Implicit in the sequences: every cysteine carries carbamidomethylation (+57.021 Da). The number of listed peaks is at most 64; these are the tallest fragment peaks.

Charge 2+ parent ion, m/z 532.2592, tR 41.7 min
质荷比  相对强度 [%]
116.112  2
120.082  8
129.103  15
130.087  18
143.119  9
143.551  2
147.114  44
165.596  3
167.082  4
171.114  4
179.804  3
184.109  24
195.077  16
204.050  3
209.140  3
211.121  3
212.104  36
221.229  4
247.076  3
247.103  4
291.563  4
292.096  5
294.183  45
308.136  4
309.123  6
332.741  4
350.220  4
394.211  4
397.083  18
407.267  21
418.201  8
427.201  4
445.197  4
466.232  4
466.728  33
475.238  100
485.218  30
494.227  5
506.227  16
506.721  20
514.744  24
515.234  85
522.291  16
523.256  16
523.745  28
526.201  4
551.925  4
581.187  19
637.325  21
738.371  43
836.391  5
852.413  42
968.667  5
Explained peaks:
Imm-F	120.082
y1-H2O	129.103
y1-NH3	130.087
y1	147.114
a2	184.109
b2-NH3	195.077
b2	212.104
y2	294.183
b3-H2O	308.136
b3-NH3	309.123
y3	407.267
y7-NH3 2+	418.201
internal-TDDL	445.197
y8-H2O 2+	466.232
y8-NH3 2+	466.728
y8 2+	475.238
y4	522.291
precursor-H2O 2+	523.256
precursor-NH3 2+	523.745
y5	637.325
y6	738.371
y7	852.413
Best candidate: NPNTDDLFK - 0.99
Mass error: +5.3 ppm
Backbone bonds with an ion: 8 of 8
Protein: Plastin-3 (PLS3, P13797)
Residues: 150-158

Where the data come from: organism=Homo sapiens. Frag. method: HCD.